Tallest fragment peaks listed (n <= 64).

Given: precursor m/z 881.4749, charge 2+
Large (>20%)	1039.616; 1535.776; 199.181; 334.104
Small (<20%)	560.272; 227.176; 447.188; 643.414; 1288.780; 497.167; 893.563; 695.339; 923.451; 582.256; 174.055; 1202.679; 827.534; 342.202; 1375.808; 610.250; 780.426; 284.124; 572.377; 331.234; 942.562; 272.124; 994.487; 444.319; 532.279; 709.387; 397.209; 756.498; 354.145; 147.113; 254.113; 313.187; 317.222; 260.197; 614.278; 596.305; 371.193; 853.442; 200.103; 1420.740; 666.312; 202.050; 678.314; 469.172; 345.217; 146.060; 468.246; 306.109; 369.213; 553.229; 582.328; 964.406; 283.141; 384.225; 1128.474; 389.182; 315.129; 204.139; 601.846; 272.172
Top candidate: IIDW(+31.99)YPDAIAQLALK
Confidence in the match: 90%
Next best: none
Modified residues: dioxidation on W4
Formula: C83H128N18O24
Calculated mass: 1760.9349 Da
Bond coverage: 13 of 14
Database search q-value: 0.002
Observed mass: 1760.935 Da
Order not fixed by the main ion series: none
Ion assignments: 147.113 -> y1 | 260.197 -> y2 | 331.234 -> y3 | 444.319 -> y4 | 572.377 -> y5 | 643.414 -> y6 | 756.498 -> y7 | 827.534 -> y8 | 942.562 -> y9 | 1039.616 -> y10 | 1202.679 -> y11 | 601.846 -> y11²⁺ | 1420.740 -> y12 | 1535.776 -> y13 | 227.176 -> b2 | 342.202 -> b3 | 560.272 -> b4 | 199.181 -> a2 | 532.279 -> a4 | 200.103 -> AQ internal | 284.124 -> PDA internal | 306.109 -> DW(+31.99)-CO internal | 313.187 -> IAQ internal | 334.104 -> DW(+31.99) internal | 371.193 -> DAIA internal | 384.225 -> AIAQ internal | 397.209 -> PDAI internal | 447.188 -> IDW(+31.99) internal | 468.246 -> PDAIA internal | 497.167 -> DW(+31.99)Y internal | 596.305 -> PDAIAQ internal | 610.250 -> IDW(+31.99)Y internal

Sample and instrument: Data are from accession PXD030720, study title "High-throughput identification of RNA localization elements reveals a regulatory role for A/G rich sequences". Sampled organism(s): Mus musculus. Sample details: material: RNA pull-down eluate from differentiated neuronal cell lysate; extract: desthiobiotinylated RNA affinity purification. Proteins were subjected to digestion with trypsin. Instrument | Q Exactive HF. Fragments with a clear isotope pattern were recalculated as singly charged ions.